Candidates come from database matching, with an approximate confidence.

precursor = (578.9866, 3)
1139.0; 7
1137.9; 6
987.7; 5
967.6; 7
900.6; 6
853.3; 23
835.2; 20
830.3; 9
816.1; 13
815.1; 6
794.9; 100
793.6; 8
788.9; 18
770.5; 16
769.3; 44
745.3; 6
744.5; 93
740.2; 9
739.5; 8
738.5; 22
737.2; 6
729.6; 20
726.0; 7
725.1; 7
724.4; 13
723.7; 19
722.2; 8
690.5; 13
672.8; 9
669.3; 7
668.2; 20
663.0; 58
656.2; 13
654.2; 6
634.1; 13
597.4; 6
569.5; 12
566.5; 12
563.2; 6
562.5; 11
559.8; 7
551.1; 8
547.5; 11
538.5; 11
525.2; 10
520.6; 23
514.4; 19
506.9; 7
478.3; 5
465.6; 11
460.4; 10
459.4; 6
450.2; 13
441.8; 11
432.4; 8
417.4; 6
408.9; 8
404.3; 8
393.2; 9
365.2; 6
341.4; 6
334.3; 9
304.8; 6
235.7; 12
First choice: SAEHDISILTAHSIIK
Confidence: 99%
Other possibilities: n/a
Chemical formula: C76H127N21O25
Calculated mass: 1733.9312 Da
Precursor error: +3.9 ppm
Cleavages seen: 10 of 15
Protein: D-alanine--D-alanine ligase (ddl, A0A2T5IF54)
Residues: 11-26
Neutral mass: 1733.938 Da
Order not shown by the fragments: S1-A2, D5-S7, H12-I14
Annotated peaks:
y5: 597.4
y6: 668.2
y7: 769.3
y8²⁺: 441.8
y12²⁺: 656.2
y13²⁺: 724.4
y14²⁺: 788.9
b7: 740.2
b8: 853.3
b11²⁺: 569.5
b14²⁺: 738.5
b15²⁺: 794.9
b7-H2O: 722.2
b8-H2O: 835.2
b10-H2O²⁺: 525.2
b13-H2O²⁺: 672.8
y6 isotope: 669.3
y7 isotope: 770.5

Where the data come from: The specimen is from Trichococcus patagoniensis. The sample: strain: DSM 18806T; material: cells; treatment: growth at 30 °C; extract: French press lysate, in-gel tryptic digest; fraction: gel slice b. The peptides come from proteins digested with trypsin. MS2 spectra: CID, acquired on LTQ Orbitrap. The fragment scans are low resolution (about ±0.5 m/z).